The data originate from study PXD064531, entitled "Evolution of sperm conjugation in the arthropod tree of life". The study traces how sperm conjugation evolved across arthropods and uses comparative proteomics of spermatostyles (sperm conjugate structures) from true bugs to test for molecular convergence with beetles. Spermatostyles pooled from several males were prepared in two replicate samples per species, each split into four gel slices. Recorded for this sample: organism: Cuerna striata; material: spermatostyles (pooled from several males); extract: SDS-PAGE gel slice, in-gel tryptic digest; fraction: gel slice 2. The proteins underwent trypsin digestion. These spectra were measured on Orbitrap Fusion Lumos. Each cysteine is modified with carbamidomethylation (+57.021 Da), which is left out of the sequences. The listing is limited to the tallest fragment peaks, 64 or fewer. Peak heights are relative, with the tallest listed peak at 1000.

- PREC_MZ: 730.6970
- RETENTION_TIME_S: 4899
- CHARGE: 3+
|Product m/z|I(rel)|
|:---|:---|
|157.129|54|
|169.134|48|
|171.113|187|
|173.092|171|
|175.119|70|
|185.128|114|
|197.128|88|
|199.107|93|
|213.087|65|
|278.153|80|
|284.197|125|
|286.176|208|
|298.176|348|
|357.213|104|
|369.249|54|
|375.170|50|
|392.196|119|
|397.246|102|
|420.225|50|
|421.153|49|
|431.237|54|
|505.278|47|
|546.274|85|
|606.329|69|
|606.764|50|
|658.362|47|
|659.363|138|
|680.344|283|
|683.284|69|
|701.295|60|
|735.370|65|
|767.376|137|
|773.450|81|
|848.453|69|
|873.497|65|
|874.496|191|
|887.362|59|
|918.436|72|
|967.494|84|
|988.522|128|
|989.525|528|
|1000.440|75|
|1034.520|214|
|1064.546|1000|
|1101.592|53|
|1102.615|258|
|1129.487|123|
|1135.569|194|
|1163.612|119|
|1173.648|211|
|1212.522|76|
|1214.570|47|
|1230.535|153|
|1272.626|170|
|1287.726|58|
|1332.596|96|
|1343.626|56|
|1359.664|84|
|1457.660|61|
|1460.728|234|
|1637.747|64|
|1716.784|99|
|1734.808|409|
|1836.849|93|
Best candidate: GILATPDYSHTGELETLNMK
Est. probability: 0.99
Runners-up: none
Mods: none; Monoisotopic mass: 2189.0674 Da; Backbone bonds with an ion: 15 of 19; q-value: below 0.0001; Neutral mass: 2189.069 Da; Order not fixed by the main ion series: G1-I2, D7-Y8, G12-E13, M19-K20
Peak identities: 278.153 -> y_2, 392.196 -> y_3, 505.278 -> y_4, 606.329 -> y_5, 735.370 -> y_6, 848.453 -> y_7, 1034.520 -> y_9, 1135.569 -> y_10, 1272.626 -> y_11, 1359.664 -> y_12, 1637.747 -> y_14, 1734.808 -> y_15, 918.436 -> y_16++, 171.113 -> b_2, 284.197 -> b_3, 375.170 -> y_3-NH3, 1716.784 -> y_15-H2O, 286.176 -> LAT internal